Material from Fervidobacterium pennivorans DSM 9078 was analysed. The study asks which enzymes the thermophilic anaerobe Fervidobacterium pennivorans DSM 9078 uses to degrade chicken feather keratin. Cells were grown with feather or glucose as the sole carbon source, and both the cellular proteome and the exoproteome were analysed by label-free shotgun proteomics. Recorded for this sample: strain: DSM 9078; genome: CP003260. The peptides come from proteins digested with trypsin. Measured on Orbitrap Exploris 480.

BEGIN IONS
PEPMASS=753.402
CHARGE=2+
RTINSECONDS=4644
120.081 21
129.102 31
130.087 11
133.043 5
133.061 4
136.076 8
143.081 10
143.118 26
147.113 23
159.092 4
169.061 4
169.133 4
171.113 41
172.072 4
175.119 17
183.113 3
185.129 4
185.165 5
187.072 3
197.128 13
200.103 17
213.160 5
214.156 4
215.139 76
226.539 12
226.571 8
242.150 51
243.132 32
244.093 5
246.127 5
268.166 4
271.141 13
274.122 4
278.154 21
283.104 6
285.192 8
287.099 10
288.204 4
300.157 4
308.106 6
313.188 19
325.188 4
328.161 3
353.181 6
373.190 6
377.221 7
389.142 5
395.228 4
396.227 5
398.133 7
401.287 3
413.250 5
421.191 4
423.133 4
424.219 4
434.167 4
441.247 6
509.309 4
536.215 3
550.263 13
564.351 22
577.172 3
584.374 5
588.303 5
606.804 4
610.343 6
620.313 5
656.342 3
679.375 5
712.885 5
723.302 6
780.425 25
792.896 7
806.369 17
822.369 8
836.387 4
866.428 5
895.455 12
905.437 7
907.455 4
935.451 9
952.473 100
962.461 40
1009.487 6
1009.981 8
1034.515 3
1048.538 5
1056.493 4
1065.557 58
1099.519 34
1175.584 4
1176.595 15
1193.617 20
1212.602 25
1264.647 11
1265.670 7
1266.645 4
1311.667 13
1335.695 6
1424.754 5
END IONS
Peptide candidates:
#1 GLAAQIGDTDYLLR | confident
Formula: C66H108N18O22 | Share of listed intensity explained: 45% | From protein: Uncharacterized protein (Ferpe_1916, H9UEM2) | Residues: 229-242 | Taxon: Fervidobacterium pennivorans | Specificity: one end was not made by the enzyme | Stretches of unproven order: G1-L2
Ion assignments:
y8: 952.473
y9: 1065.557
b3: 242.150
b2: 171.113
a2: 143.118
y6: 780.425
y4: 564.351
y10: 1193.617
b4: 313.188
int(AQ): 200.103
y1: 175.119
y10-NH3: 1176.595
int(AAQ): 271.141
y7: 895.455
y11: 1264.647
int(AA): 143.081
y8-NH3: 935.451
a4: 285.192
Imm-Y: 136.076
b5: 441.247
y12: 1335.695
y9-NH3: 1048.538
y10-H2O²⁺: 588.303
y5: 679.375
a5: 413.250
y2: 288.204
a3: 214.156
int(LA): 185.129
b5-NH3: 424.219
y3: 401.287